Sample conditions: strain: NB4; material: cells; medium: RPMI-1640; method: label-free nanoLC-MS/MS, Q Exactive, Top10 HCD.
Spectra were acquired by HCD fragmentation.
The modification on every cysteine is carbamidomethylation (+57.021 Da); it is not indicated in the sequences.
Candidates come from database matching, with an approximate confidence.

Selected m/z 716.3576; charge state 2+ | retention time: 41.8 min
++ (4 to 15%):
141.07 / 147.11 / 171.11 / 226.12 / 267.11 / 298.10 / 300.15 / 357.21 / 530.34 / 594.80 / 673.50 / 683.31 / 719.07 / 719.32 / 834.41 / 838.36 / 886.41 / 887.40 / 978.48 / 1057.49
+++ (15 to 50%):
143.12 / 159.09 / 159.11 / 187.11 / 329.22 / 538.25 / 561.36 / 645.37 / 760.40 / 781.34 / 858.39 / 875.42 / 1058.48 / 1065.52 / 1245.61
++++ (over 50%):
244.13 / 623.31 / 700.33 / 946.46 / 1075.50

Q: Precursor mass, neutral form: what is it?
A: From (m/z − 1.00728) × 2 we get 1430.701 Da.

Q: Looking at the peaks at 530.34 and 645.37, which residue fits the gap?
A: Measured gap 115.03 versus residue mass 115.03: a match to aspartate (D).

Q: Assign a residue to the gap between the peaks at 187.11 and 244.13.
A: Between the peaks lies a gap of 57.02, matching glycine (G), for which the residue mass is 57.02.

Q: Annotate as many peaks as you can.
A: y1 +K 147.11 | y4 +RLN 530.34 | y5 +D 645.37 | y6 +D 760.40 | y7 +D 875.42 | y8 +A 946.46 | y9 +E 1075.50 | y9++ 538.25 | y10++ +I 594.80 | y11 +G 1245.61 | y11++ 623.31 | b2 +SV 187.11 | b3 +G 244.13 | b4 +I 357.21 | b10 1058.48 | y7-NH3 858.39 | y9-H2O 1057.49 | b3-H2O 226.12 | a2 159.11 | a4 329.22 | int. GI-CO 143.12 | int. GI 171.11 | int. GIE 300.15

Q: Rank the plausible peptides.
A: SVGIEADDDRLNK (almost certain)

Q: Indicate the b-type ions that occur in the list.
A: b2, b3, b4 and b10.

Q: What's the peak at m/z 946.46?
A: The ion y8 gives the peak at m/z 946.46; it corresponds to the last 8 residues (ADDDRLNK), charge 1+.

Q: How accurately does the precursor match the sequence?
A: Error +0.4 ppm vs. calculated m/z 716.3573.